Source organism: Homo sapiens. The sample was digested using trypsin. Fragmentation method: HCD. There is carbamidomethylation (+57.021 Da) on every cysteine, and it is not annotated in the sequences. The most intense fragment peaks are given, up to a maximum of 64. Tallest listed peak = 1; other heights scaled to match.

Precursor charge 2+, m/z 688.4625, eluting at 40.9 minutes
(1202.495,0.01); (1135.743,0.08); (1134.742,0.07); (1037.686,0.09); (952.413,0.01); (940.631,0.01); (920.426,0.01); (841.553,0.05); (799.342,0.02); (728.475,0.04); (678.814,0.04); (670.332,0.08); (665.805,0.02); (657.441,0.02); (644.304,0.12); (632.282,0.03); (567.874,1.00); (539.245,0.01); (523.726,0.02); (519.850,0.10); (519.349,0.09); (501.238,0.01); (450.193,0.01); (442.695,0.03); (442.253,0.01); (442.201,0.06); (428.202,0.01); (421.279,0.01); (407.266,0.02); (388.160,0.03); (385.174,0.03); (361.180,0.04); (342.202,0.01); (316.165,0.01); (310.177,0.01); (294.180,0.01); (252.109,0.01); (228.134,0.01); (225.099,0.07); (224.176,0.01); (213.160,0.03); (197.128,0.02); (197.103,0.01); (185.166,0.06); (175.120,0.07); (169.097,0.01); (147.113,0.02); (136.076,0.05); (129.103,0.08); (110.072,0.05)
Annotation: 175.120 -> y1 +R, 657.441 -> y5, 728.475 -> y6 +A, 841.553 -> y7 +L, 421.279 -> y7 2+, 940.631 -> y8 +V, 1037.686 -> y9 +P, 519.349 -> y9 2+, 1134.742 -> y10 +P, 567.874 -> y10 2+, 224.176 -> b2-H2O, 185.166 -> int. VL-CO, 197.128 -> int. PV, 213.160 -> int. VL, 294.180 -> int. PPV, 407.266 -> int. LPPV, 519.850 -> y9 2+ isotope, 1135.743 -> y10 isotope
Best match: KLPPVLAIQLKR
Est. probability: 99%
Modifications: none; Chemical formula: C65H118N18O14; Monoisotopic mass: 1374.9075 Da; Bonds covered: 7 of 11; Protein: Ubiquitin carboxyl-terminal hydrolase 9X (USP9X, Q93008); Protein positions: 1788-1799; Taxon: Homo sapiens; Precursor neutral mass: 1374.910 Da; Residues whose order the peaks leave open: K1-L2, I8-K11